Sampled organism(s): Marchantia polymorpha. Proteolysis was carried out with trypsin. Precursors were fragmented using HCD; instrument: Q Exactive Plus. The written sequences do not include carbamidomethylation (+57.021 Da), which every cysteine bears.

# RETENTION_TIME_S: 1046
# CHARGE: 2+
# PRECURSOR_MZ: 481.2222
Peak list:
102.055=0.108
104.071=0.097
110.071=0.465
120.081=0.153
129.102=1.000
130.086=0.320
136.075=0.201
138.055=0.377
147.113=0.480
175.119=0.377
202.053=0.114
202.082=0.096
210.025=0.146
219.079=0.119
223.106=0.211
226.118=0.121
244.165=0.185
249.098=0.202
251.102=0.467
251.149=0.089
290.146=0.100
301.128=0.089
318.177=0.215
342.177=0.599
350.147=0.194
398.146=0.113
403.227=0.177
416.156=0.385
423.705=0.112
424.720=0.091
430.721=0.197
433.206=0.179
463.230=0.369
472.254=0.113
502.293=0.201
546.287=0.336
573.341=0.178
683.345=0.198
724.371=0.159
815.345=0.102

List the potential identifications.
DYHIDGNK (secure)

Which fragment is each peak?
110.071 [H immonium], 129.102 [y1-H2O], 130.086 [y1-NH3], 136.075 [Y immonium], 147.113 [y1], 251.102 [a2], 251.149 [int(HI)], 301.128 [int(YH)], 318.177 [y3], 342.177 [y6^2], 398.146 [b3-H2O], 416.156 [b3], 423.705 [y7^2], 433.206 [y4], 546.287 [y5], 683.345 [y6]